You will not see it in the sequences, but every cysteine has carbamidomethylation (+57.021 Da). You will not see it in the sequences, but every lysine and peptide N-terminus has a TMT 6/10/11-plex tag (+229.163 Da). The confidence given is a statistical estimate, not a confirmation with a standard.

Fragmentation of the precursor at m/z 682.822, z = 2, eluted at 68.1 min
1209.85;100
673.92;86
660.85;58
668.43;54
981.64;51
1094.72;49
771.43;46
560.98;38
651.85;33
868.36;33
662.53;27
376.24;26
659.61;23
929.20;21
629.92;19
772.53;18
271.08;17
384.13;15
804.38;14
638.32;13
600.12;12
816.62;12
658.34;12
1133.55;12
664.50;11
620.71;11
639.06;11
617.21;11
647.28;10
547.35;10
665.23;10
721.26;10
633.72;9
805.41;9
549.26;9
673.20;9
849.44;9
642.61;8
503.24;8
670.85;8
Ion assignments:
271.08	y2 +DH
384.13	y3 +L
804.38	y6 +CFI
560.98	b3 +SED
721.26	b4 +C
868.36	b5 +F
981.64	b6 +I
1094.72	b7 +L
673.92	p-H2O^2
805.41	y6 M+1
Match: SEDCFILDH [0.99]
Elemental formula: C56[13C]4H90N13[15N]O20S
Explained intensity: 34%
Backbone bonds with an ion: 5 of 8
Stretches of unproven order: S1-D3, D8-H9

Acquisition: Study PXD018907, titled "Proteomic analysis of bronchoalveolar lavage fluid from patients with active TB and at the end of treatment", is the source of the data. The biological source of the sample is Homo sapiens. Experimental condition: material: bronchoalveolar lavage fluid supernatant; mixed groups: active TB pretreatment and end of treatment in one TMT set; extract: albumin and IgG depleted, C18 StageTip fractionated peptides; fraction: fraction 2. Proteins were cut into peptides with trypsin. Recorded with CID fragmentation (instrument: Orbitrap Fusion Lumos). Fragment tolerance: 0.5 m/z.